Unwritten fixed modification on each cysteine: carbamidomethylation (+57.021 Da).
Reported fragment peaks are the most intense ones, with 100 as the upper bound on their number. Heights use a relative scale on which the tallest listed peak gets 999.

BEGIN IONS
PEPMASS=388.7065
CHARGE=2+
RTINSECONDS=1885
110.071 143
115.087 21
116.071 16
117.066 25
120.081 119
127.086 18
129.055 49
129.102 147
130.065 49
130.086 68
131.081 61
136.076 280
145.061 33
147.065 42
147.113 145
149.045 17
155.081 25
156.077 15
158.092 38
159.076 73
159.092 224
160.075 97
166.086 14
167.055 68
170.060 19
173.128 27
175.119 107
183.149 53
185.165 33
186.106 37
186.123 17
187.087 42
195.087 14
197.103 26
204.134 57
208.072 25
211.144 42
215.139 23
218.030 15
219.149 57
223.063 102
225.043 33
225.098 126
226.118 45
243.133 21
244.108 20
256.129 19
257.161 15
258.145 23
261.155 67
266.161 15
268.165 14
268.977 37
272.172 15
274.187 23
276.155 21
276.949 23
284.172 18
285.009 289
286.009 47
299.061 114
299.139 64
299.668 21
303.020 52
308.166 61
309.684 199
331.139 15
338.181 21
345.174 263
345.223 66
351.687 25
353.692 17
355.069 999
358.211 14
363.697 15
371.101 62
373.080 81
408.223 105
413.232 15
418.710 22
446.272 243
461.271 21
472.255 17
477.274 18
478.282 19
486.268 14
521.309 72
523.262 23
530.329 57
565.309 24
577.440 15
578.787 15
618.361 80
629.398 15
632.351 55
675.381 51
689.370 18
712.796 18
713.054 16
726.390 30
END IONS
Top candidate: SGWTAVR
Est. probability: 90%
Formula: C34H53N11O10; Error: +1.0 ppm; Bonds covered: 6 of 6; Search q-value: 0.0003; From protein: Uncharacterized conserved protein (A0A0F7SSW5); Position in protein: 82-88; Observed mass: 775.398 Da; Residues whose order the peaks leave open: none
Ions assigned:
ion	m/z
y1 +R	175.119
y2 +V	274.187
y3 +A	345.223
y4 +T	446.272
y5 +W	632.351
y6 +G	689.370
b2 +SG	145.061
b3 +W	331.139
y1-NH3	158.092
y2-NH3	257.161
y5-NH3++	308.166
a2	117.066
imm(W)	159.092
Likely also present: TGPLFNK/2 at m/z 388.72, with y1 147.113, b2 159.076, b3 256.129, y2 261.155, y3 408.223, y4 521.309, y5 618.361, y6 675.381

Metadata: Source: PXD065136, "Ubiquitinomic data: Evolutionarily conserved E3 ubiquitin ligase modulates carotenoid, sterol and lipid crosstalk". Sample origin: Phaffia rhodozyma. The sample: strain: CBS 6938; material: cells; time: 12 h culture; extract: K-ε-GG ubiquitin remnant peptide enrichment. Protein cleavage by trypsin. Instrument: Q Exactive HF-X, HCD.